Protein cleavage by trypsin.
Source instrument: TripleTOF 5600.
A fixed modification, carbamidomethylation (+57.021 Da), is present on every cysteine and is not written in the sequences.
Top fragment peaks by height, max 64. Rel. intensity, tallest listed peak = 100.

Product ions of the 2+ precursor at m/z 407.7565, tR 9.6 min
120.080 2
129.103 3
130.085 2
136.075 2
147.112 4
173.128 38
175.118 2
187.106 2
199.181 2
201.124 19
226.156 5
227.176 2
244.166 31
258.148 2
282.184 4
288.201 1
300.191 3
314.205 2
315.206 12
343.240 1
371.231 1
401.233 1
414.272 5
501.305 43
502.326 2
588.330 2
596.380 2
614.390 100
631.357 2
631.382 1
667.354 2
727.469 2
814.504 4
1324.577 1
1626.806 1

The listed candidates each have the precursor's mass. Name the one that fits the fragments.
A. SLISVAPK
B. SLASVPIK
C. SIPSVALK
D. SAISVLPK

SLISVAPK (A). Looking at matched b and y ions, we get 10 for A, 4 for B, 4 for C and 3 for D.

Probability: 0.99
Fragment annotation: {"129.10": "y1-H2O", "130.09": "y1-NH3", "147.11": "y1", "173.13": "a2", "187.11": "internal-SV", "199.18": "internal-LI-CO", "201.12": "b2", "226.16": "y2-H2O", "227.18": "internal-LI", "244.17": "y2", "282.18": "internal-ISV-H2O", "300.19": "internal-ISV", "314.21": "b3", "315.21": "y3", "371.23": "internal-ISVA", "401.23": "b4", "414.27": "y4", "501.31": "y5", "596.38": "y6-H2O", "614.39": "y6", "727.47": "y7", "814.50": "precursor"}